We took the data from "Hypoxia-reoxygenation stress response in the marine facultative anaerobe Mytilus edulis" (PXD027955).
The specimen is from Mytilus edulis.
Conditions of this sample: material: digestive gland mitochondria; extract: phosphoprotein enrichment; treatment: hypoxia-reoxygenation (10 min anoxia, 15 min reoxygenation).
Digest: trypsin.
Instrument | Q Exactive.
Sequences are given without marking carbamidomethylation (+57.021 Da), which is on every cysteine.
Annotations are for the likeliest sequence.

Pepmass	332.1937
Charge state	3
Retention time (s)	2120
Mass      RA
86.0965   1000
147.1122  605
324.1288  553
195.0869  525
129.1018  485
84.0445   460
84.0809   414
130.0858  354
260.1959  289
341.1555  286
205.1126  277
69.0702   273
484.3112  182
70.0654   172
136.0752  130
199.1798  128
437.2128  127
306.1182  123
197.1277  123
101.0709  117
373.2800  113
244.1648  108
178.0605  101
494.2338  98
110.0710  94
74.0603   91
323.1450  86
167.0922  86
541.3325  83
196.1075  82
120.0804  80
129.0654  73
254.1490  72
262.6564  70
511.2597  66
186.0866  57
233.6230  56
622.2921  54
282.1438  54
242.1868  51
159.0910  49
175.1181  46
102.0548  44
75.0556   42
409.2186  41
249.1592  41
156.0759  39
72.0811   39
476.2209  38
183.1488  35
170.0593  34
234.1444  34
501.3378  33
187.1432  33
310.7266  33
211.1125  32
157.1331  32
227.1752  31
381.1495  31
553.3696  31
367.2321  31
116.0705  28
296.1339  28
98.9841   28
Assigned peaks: 74.0603 = y1²⁺, 84.0445 = immonium E-H2O, 84.0809 = immonium K-NH3, 86.0965 = immonium L/I, 101.0709 = immonium Q, 102.0548 = immonium E, 110.0710 = immonium H, 129.1018 = y1-H2O, 130.0858 = y1-NH3, 147.1122 = y1, 167.0922 = a2, 186.0866 = int. GQ, 187.1432 = y3²⁺, 195.0869 = b2, 199.1798 = int. II-CO, 227.1752 = int. II, 242.1868 = y2-H2O, 260.1959 = y2, 296.1339 = a3, 306.1182 = b3-H2O, 324.1288 = b3, 373.2800 = y3, 409.2186 = a4, 437.2128 = b4, 476.2209 = b5-H2O, 484.3112 = y4-NH3, 494.2338 = b5, 501.3378 = y4, 541.3325 = y5-NH3, 622.2921 = b6
Proposed peptide: GHEIGQIIK
Certainty: 0.99
Runners-up: none in contention
PTMs: none | Elemental formula: C44H75N13O13 | Calculated monoisotopic mass: 993.5607 Da | Mass error: -1.5 ppm | Matched intensity: 70% | Protein: Phospholipid scramblase (MEDL_27430, A0A8S3S5J4) | Protein positions: 181-189 | Taxon: Mytilus edulis | Observed mass: 993.559 Da | Residues the ladder does not order: G1-H2